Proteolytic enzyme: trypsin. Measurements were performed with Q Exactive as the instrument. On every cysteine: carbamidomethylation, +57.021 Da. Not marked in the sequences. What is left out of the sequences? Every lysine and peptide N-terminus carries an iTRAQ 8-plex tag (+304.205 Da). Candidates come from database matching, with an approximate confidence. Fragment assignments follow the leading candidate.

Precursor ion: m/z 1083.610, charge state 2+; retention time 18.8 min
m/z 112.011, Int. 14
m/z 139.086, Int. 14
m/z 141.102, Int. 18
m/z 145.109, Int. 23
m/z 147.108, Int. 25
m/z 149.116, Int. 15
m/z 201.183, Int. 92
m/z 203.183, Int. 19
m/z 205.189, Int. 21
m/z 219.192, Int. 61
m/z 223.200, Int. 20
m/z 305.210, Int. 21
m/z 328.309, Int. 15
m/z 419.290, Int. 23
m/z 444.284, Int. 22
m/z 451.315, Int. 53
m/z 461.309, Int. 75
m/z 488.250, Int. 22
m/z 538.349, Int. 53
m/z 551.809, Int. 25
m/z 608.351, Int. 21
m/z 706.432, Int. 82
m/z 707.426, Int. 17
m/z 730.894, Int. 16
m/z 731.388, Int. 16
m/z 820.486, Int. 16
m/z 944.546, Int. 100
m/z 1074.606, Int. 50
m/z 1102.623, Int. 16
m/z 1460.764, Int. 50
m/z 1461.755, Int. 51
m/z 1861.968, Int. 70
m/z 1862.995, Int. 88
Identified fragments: 451.315 (y1); 538.349 (y2); 706.432 (y4); 820.486 (y5); 461.309 (b1); 944.546 (b6); 1102.623 (b8); 551.809 (b8++); 608.351 (b9++); 1460.764 (b11); 730.894 (b11++); 1074.606 (precursor-H2O++); 305.210 (cleaved tag); 1461.755 (b11 isotope)
ID: RPISADSAIMNPASK [99%]
PTMs: only the fixed ones
Chemical formula: C79[13C]14H160N26[15N]2O28S
Calculated monoisotopic mass: 2165.2088 Da
Backbone bonds with an ion: 8 of 14
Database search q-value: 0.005
Order not fixed by the main ion series: P2-D6, S7-A8, P12-A13